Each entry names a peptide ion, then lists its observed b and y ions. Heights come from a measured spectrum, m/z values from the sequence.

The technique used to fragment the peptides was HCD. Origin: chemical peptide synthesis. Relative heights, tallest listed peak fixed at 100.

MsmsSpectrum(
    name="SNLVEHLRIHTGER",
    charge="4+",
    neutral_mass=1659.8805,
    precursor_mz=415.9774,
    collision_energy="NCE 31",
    peakList=[
    (175.119,16,"y1"),
    (202.082,31,"b2"),
    (231.619,2,"y4(2+)"),
    (300.148,4,"y5(2+)"),
    (315.166,3,"b3"),
    (361.183,11,"y3"),
    (373.544,38,"y9(3+)"),
    (397.214,2,"b7(2+)"),
    (416.558,25,"y10(3+)"),
    (434.741,14,"y7(2+)"),
    (449.581,33,"y11(3+)"),
    (453.249,3,"b12(3+)"),
    (462.231,18,"y4"),
    (487.276,21,"y12(3+)"),
    (491.283,43,"y8(2+)"),
    (496.264,1,"b13(3+)"),
    (559.812,57,"y9(2+)"),
    (599.290,6,"y5"),
    (624.334,100,"y10(2+)"),
    (673.868,45,"y11(2+)"),
    (679.370,12,"b12(2+)"),
    (712.374,5,"y6"),
    (730.410,3,"y12(2+)")
]
)

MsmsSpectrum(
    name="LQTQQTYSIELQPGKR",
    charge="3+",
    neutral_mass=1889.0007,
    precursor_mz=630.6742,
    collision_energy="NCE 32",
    peakList=[
    (175.119,12,"y1"),
    (229.148,6,"y4(2+)"),
    (242.150,49,"b2"),
    (293.177,1,"y5(2+)"),
    (303.214,1,"y2"),
    (343.198,7,"b3"),
    (349.719,3,"y6(2+)"),
    (360.235,5,"y3"),
    (414.240,4,"y7(2+)"),
    (457.288,100,"y4"),
    (470.782,5,"y8(2+)"),
    (471.256,2,"b4"),
    (514.298,9,"y9(2+)"),
    (585.347,29,"y5"),
    (595.830,8,"y10(2+)"),
    (599.315,2,"b5"),
    (646.354,11,"y11(2+)"),
    (698.431,33,"y6"),
    (710.383,13,"y12(2+)"),
    (774.412,6,"y13(2+)"),
    (824.936,31,"y14(2+)"),
    (827.473,41,"y7"),
    (863.426,1,"b7"),
    (888.966,2,"y15(2+)"),
    (940.557,14,"y8"),
    (950.458,2,"b8"),
    (1027.589,32,"y9"),
    (1063.542,1,"b9"),
    (1190.653,17,"y10"),
    (1291.700,14,"y11"),
    (1419.759,7,"y12")
]
)

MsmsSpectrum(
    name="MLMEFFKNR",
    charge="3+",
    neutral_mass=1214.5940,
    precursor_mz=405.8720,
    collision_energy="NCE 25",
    peakList=[
    (175.119,3,"y1"),
    (209.132,1,"y3(2+)"),
    (245.132,15,"b2"),
    (282.666,1,"y4(2+)"),
    (289.162,6,"y2"),
    (356.200,15,"y5(2+)"),
    (376.172,1,"b3"),
    (417.257,9,"y3"),
    (420.722,18,"y6(2+)"),
    (486.242,100,"y7(2+)"),
    (521.248,1,"b8(2+)"),
    (542.784,90,"y8(2+)"),
    (564.325,16,"y4"),
    (711.394,25,"y5"),
    (840.436,25,"y6"),
    (971.477,3,"y7")
]
)

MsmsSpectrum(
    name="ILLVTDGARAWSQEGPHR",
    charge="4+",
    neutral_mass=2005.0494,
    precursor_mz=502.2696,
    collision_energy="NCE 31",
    peakList=[
    (175.119,6,"y1"),
    (227.175,23,"b2"),
    (233.630,1,"y4(2+)"),
    (340.259,3,"b3"),
    (409.231,1,"y3"),
    (466.252,12,"y4"),
    (523.250,4,"y14(3+)"),
    (556.273,1,"y15(3+)"),
    (595.295,4,"y5"),
    (676.334,35,"y12(2+)"),
    (723.353,1,"y6"),
    (733.848,23,"y13(2+)"),
    (784.372,100,"y14(2+)"),
    (810.385,3,"y7"),
    (833.906,24,"y15(2+)"),
    (890.448,4,"y16(2+)")
]
)

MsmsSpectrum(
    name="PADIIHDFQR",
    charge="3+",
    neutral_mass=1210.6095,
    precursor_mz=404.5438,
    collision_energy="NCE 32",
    peakList=[
    (169.097,11,"b2"),
    (175.119,28,"y1"),
    (284.124,39,"b3"),
    (351.670,75,"y5(2+)"),
    (397.208,26,"b4"),
    (408.212,22,"y6(2+)"),
    (450.246,49,"y3"),
    (522.267,10,"y8(2+)"),
    (557.786,18,"y9(2+)"),
    (565.273,81,"y4"),
    (702.332,100,"y5"),
    (815.416,34,"y6")
]
)

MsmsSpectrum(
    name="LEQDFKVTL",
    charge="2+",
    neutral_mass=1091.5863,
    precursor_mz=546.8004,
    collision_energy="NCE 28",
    peakList=[
    (132.102,29,"y1"),
    (233.150,52,"y2"),
    (243.134,100,"b2"),
    (332.218,5,"y3"),
    (371.193,12,"b3"),
    (381.195,1,"b6(2+)"),
    (425.737,27,"y7(2+)"),
    (430.729,2,"b7(2+)"),
    (460.313,22,"y4"),
    (481.253,8,"b8(2+)"),
    (486.219,10,"b4"),
    (490.258,20,"y8(2+)"),
    (607.381,27,"y5"),
    (633.288,9,"b5"),
    (722.408,42,"y6"),
    (761.383,8,"b6"),
    (850.467,80,"y7"),
    (860.451,31,"b7"),
    (961.499,26,"b8"),
    (979.509,28,"y8")
]
)

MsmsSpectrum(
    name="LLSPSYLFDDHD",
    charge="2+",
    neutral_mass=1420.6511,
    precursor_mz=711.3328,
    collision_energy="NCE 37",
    peakList=[
    (134.045,19,"y1"),
    (227.175,100,"b2"),
    (271.104,83,"y2"),
    (386.131,58,"y3"),
    (501.158,52,"y4"),
    (648.226,100,"y5"),
    (761.310,61,"y6"),
    (924.373,41,"y7"),
    (1011.405,56,"y8"),
    (1108.458,39,"y9"),
    (1195.490,39,"y10")
]
)

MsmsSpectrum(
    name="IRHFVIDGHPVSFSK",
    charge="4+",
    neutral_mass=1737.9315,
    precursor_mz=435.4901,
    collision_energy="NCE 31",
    peakList=[
    (147.113,39,"y1"),
    (204.129,13,"b3(2+)"),
    (234.145,26,"y2"),
    (256.162,2,"b6(3+)"),
    (270.192,21,"b2"),
    (277.664,37,"b4(2+)"),
    (284.160,11,"y5(2+)"),
    (327.198,27,"b5(2+)"),
    (332.687,77,"y6(2+)"),
    (359.198,10,"b9(3+)"),
    (381.213,10,"y3"),
    (383.740,4,"b6(2+)"),
    (401.216,6,"y7(2+)"),
    (407.251,100,"b3"),
    (424.572,2,"b11(3+)"),
    (429.727,17,"y8(2+)"),
    (441.253,13,"b7(2+)"),
    (453.582,5,"b12(3+)"),
    (468.245,53,"y4"),
    (469.764,13,"b8(2+)"),
    (487.241,35,"y9(2+)"),
    (538.293,24,"b9(2+)"),
    (543.783,52,"y10(2+)"),
    (554.320,67,"b4"),
    (567.314,29,"y5"),
    (586.820,3,"b10(2+)"),
    (593.317,11,"y11(2+)"),
    (636.354,6,"b11(2+)"),
    (653.388,27,"b5"),
    (664.366,82,"y6"),
    (666.851,2,"y12(2+)"),
    (679.870,10,"b12(2+)"),
    (766.472,4,"b6"),
    (858.447,4,"y8"),
    (881.499,11,"b7"),
    (938.521,28,"b8"),
    (973.474,9,"y9"),
    (1075.580,4,"b9")
]
)

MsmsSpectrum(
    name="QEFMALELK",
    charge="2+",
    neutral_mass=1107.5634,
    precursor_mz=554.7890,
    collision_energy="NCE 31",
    peakList=[
    (147.113,55,"y1"),
    (258.108,23,"b2"),
    (260.197,59,"y2"),
    (389.239,22,"y3"),
    (405.177,9,"b3"),
    (502.324,32,"y4"),
    (573.361,100,"y5"),
    (704.401,63,"y6"),
    (851.470,69,"y7"),
    (980.512,16,"y8")
]
)

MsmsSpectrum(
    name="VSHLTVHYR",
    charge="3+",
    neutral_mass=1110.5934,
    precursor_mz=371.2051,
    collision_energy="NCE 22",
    peakList=[
    (175.119,4,"y1"),
    (187.108,9,"b2"),
    (238.124,15,"y3(2+)"),
    (269.653,1,"b5(2+)"),
    (287.658,3,"y4(2+)"),
    (324.167,3,"b3"),
    (338.182,100,"y2"),
    (387.716,3,"b7(2+)"),
    (394.724,17,"y6(2+)"),
    (437.251,1,"b4"),
    (463.254,55,"y7(2+)"),
    (475.241,16,"y3"),
    (506.770,86,"y8(2+)"),
    (538.298,5,"b5"),
    (574.310,6,"y4"),
    (637.367,2,"b6"),
    (675.357,24,"y5"),
    (788.441,19,"y6")
]
)